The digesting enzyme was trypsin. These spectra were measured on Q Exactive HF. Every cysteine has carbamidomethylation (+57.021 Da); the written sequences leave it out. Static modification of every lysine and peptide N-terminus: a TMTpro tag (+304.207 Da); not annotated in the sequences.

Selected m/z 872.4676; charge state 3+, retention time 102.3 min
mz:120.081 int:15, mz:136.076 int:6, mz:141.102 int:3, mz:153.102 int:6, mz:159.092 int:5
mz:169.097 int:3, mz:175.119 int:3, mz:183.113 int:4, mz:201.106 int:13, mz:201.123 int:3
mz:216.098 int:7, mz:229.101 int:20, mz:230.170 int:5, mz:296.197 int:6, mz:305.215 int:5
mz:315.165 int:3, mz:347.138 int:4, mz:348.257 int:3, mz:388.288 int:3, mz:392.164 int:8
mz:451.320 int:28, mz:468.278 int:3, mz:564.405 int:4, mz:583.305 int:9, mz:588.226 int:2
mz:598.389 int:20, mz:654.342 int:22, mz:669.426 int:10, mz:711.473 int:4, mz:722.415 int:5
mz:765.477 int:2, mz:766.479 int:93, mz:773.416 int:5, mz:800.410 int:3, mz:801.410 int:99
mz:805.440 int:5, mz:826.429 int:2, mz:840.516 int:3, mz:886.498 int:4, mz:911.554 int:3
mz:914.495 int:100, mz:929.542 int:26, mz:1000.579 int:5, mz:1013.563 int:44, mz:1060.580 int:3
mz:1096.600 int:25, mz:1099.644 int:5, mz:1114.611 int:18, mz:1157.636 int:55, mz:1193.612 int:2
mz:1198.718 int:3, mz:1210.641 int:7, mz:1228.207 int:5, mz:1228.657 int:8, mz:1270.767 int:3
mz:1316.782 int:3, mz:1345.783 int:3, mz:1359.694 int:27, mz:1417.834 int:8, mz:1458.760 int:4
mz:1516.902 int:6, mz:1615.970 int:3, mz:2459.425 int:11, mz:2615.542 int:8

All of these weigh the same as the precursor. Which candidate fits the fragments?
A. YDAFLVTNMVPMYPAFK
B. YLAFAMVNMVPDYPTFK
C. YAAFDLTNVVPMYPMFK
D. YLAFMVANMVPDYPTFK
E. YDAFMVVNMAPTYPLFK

It is A, YDAFLVTNMVPMYPAFK. Matching b and y ions: 17 for A, 3 for B, 3 for C, 3 for D and 7 for E.

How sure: high, 99%
Annotated peaks:
- 120.081: imm(F)
- 136.076: imm(Y)
- 141.102: int PA-CO
- 169.097: int PA
- 183.113: int VT-H2O
- 201.106: int PM-CO
- 201.123: int VT
- 216.098: int TN
- 229.101: int PM
- 305.215: whole tag
- 315.165: int VTN
- 347.138: int TNM
- 392.164: int PMY
- 451.320: y1+
- 468.278: b1+
- 583.305: b2+
- 598.389: y2+
- 654.342: b3+
- 669.426: y3+
- 766.479: y4+
- 773.416: a4+
- 801.410: b4+
- 886.498: a5+
- 914.495: b5+
- 929.542: y5+
- 1013.563: b6+
- 1060.580: y6+
- 1096.600: b7-H2O+
- 1114.611: b7+
- 1157.636: y7+
- 1210.641: b8-H2O+
- 1228.657: b8+
- 1359.694: b9+
- 1458.760: b10+